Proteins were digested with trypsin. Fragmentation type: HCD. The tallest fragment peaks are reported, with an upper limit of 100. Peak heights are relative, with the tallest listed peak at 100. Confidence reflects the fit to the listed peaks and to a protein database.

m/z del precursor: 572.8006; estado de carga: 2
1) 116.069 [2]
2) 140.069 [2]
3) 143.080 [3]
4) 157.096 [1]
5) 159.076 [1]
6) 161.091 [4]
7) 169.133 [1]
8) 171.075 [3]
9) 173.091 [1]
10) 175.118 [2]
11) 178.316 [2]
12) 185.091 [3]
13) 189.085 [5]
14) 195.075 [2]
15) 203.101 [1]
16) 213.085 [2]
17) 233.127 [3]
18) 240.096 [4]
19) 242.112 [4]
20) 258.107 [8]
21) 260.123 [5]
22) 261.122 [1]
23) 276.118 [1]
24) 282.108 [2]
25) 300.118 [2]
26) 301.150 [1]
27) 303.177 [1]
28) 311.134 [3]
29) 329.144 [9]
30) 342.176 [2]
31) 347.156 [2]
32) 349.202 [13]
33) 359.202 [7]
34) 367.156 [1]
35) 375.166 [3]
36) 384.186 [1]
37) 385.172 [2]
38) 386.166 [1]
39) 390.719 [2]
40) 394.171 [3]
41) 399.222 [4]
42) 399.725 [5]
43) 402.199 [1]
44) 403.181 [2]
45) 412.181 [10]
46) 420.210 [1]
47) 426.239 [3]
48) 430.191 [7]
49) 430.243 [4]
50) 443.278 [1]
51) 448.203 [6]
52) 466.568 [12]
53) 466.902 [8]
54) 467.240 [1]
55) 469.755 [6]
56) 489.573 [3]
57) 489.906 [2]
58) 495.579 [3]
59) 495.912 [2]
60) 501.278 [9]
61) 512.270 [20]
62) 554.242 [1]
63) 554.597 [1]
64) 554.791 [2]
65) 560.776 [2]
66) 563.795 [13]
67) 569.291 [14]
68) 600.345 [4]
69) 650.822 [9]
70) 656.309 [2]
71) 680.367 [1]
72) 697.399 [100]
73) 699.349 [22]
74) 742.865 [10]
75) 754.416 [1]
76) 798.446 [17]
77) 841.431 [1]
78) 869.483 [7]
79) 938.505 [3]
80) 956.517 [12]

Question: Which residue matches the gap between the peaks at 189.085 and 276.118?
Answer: The step is 87.033; serine (S) has residue mass 87.032 and matches it.

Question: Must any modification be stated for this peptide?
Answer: Negative.

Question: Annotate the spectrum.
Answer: y1 = 175.12, y3 = 359.20, y4 = 430.24, y5 = 501.28, y6 = 600.35, y7 = 697.40, y7++ = 349.20, y8 = 798.45, y8++ = 399.73, y9 = 869.48, y10 = 956.52, b2 = 189.09, b3 = 276.12, b4 = 347.16, b5 = 448.20, y3-NH3 = 342.18, y7-NH3 = 680.37, y8-H2O++ = 390.72, y9-H2O++ = 426.24, y10-H2O = 938.51, y10-H2O++ = 469.76, b2-H2O = 171.08, b3-H2O = 258.11, b4-H2O = 329.14, b5-H2O = 430.19, a2 = 161.09, a5 = 420.21, prec-H2O++ = 563.80, internal-AA = 143.08, internal-PS-CO = 157.10, internal-SA = 159.08, internal-AT = 173.09, internal-PS = 185.09, internal-TSA-H2O = 242.11, internal-TSA = 260.12

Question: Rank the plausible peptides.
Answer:
  STSATPVAAPSR | 0.99

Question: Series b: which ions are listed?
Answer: b2, b3, b4 and b5.

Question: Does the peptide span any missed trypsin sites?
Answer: No, none.

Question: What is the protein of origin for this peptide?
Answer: Histone acetyltransferase (FGENESH: predicted gene_7.475, A0A0K3CET3, Rhodotorula toruloides), residues 1262 to 1273.

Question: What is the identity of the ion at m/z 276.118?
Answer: The signal at m/z 276.118 corresponds to b3, namely the first 3 residues (STS), charge 1+.